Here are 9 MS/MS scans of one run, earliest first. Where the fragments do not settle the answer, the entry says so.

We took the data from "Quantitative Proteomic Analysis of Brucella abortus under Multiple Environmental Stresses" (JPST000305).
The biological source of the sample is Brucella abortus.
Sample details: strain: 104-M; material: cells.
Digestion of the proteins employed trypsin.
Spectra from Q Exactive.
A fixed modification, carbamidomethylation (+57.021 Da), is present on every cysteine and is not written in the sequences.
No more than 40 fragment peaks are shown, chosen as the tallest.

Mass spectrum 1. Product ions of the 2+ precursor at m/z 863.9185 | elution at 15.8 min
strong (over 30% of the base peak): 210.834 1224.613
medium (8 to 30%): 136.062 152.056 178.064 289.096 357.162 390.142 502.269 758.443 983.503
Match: LTCQPGSPECKPQPK
How sure: 60%
Peak labels: internal CQ at 289.096; b3-18 at 357.162; internal TCQ at 390.142; y8 at 983.503; y11 at 1224.613

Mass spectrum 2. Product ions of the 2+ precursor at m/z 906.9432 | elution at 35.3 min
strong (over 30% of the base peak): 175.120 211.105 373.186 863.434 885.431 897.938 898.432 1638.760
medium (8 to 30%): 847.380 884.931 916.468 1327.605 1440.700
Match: RTDLTTEVSQQTYDR
How sure: 90%
Mods: none; Calculated monoisotopic mass: 1811.8650 Da
Peak labels: y1 at 175.120; b3 at 373.186; precursor-18^2 at 897.938; precursor-17^2 at 898.432; b8 at 916.468; y11 at 1327.605; y12 at 1440.700; b14 at 1638.760

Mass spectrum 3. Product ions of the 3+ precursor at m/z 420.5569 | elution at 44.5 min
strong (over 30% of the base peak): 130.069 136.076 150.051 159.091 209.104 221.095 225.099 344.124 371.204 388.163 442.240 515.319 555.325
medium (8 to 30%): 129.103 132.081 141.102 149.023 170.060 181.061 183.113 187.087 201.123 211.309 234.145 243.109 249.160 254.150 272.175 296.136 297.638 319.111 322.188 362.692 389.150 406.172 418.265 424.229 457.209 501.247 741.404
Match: QNYLWLAHSK
How sure: 99%
Mods: none; Calculated monoisotopic mass: 1258.6459 Da
Peak labels: y1-18 at 129.103; Imm-Y at 136.076; Imm-W at 159.091; internal AH at 209.104; b2-18 at 225.099; y2 at 234.145; b2 at 243.109; internal AHS at 296.136; internal LAH at 322.188; y6-17^2 at 362.692; y3 at 371.204; b3-18 at 388.163; b3-17 at 389.150; b3 at 406.172; y4-18 at 424.229; y4 at 442.240; b4-18 at 501.247; y5 at 555.325; y6 at 741.404

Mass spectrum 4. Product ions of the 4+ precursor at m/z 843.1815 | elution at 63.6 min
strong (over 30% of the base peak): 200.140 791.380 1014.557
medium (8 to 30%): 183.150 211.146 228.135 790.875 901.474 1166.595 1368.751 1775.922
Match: NITATGAEPLASTDNLNFGNPEKPEIMGQLVK
How sure: 60%
Peak labels: internal PL-28 at 183.150; a2 at 200.140; internal PL at 211.146; b2 at 228.135; y9 at 1014.557; y12 at 1368.751

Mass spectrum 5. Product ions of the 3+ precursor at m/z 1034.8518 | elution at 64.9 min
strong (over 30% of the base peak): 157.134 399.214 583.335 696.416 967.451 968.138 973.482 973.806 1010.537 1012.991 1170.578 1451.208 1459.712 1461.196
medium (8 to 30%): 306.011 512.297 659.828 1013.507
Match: AIPNHNVFRPADAVETAECWQLALHSR
How sure: 90%
Mods: only the fixed ones; Calculated monoisotopic mass: 3101.5254 Da
Peak labels: a2 at 157.134; y3 at 399.214; y4 at 512.297; y5 at 583.335; y6 at 696.416; y25^3 at 973.482; y8 at 1010.537; y9 at 1170.578; y25-17^2 at 1451.208; y25^2 at 1459.712

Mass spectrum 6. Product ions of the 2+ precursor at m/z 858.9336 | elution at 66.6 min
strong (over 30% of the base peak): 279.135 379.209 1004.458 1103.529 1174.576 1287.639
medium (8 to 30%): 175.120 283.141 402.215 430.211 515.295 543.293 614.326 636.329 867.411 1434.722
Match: GPQFIAVHEMLDGFR
How sure: 99%
Mods: none; Calculated monoisotopic mass: 1715.8454 Da
Peak labels: y1 at 175.120; b3 at 283.141; y3 at 379.209; a4 at 402.215; b4 at 430.211; a5 at 515.295; b5 at 543.293; b6 at 614.326; y7 at 867.411; y8 at 1004.458; y9 at 1103.529; y10 at 1174.576; y11 at 1287.639; y12 at 1434.722

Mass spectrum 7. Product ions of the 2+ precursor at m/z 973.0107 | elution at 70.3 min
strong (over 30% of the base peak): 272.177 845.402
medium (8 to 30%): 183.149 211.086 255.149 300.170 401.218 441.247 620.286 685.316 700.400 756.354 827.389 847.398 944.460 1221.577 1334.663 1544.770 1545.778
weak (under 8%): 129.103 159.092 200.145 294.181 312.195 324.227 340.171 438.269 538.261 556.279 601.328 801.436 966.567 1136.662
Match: WLTPILNYVPGASKDEAA
How sure: 90%
Mods: none; Calculated monoisotopic mass: 1943.9993 Da
Peak labels: Imm-W at 159.092; a2 at 272.177; b2 at 300.170; internal PIL at 324.227; b3 at 401.218; internal PILN at 438.269; internal PGASK at 441.247; y6 at 620.286; internal PILNYV at 700.400; y9-18 at 827.389; y9 at 845.402; y10 at 944.460; y12 at 1221.577; y13 at 1334.663; y15 at 1544.770; y15 13C at 1545.778

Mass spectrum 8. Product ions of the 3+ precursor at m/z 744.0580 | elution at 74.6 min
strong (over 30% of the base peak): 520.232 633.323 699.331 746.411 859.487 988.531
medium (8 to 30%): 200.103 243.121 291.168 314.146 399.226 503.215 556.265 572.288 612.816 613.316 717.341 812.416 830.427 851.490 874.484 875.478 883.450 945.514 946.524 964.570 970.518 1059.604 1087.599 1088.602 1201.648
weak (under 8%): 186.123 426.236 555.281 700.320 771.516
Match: QTTLESGIAQNVELLINDGSK
How sure: 99%
Mods: none; Calculated monoisotopic mass: 2229.1489 Da
Peak labels: internal AQ at 200.103; y3 at 291.168; internal AQN at 314.146; b4-18 at 426.236; y5-17 at 503.215; y5 at 520.232; b5-18 at 555.281; b5-17 at 556.265; y6 at 633.323; b7-18 at 699.331; b7-17 at 700.320; b7 at 717.341; y7 at 746.411; b8-18 at 812.416; b8 at 830.427; y8 at 859.487; b9-18 at 883.450; y9-18 at 970.518; y9 at 988.531; y10 at 1087.599; y10 13C at 1088.602; y11 at 1201.648

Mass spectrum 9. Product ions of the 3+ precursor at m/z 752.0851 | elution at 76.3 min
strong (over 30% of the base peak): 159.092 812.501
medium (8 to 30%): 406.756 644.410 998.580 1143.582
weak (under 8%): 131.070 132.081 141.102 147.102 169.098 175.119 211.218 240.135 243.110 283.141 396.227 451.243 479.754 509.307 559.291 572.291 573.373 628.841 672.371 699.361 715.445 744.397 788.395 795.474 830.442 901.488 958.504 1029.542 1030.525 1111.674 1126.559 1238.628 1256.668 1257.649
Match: LPGGAIYSAAGANLWPAATAILR
How sure: 98%
Mods: none; Calculated monoisotopic mass: 2253.2270 Da
Peak labels: internal PA-28 at 141.102; Imm-W at 159.092; internal PA at 169.098; y1 at 175.119; internal PAA at 240.135; internal GAN at 243.110; internal PGGA at 283.141; b5 at 396.227; y8^2 at 406.756; b6 at 509.307; internal PGGAIY at 559.291; y5 at 573.373; y6 at 644.410; b7 at 672.371; y7 at 715.445; y8-17 at 795.474; y8 at 812.501; b9 at 830.442; b10 at 901.488; b11 at 958.504; y9 at 998.580; b12 at 1029.542; y10 at 1111.674; b13-17 at 1126.559; b13 at 1143.582; b14 at 1256.668